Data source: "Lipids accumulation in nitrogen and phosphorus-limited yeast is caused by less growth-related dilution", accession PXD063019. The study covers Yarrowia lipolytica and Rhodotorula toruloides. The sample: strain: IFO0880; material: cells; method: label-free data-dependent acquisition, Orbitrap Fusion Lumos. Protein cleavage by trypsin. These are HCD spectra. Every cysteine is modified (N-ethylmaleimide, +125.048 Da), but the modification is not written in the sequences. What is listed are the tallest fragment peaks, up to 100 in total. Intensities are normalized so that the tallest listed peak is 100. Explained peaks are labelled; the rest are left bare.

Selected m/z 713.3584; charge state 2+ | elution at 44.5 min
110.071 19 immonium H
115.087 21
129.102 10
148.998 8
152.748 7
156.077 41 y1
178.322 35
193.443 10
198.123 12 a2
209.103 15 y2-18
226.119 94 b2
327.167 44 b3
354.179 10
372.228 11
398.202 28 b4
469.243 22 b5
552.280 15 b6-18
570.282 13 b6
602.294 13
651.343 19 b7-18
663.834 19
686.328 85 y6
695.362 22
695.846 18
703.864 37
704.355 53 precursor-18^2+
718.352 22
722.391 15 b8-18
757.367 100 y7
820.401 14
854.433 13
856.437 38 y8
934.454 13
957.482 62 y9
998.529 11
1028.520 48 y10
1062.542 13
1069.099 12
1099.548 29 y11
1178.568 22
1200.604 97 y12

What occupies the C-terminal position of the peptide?
Histidine (H)

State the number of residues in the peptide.
14 amino acid residues.

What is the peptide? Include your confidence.
PQTAATVAPFSQAH [0.99]

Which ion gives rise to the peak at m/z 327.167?
m/z 327.167 corresponds to b3, i.e. the first 3 residues (PQT), charge 1+.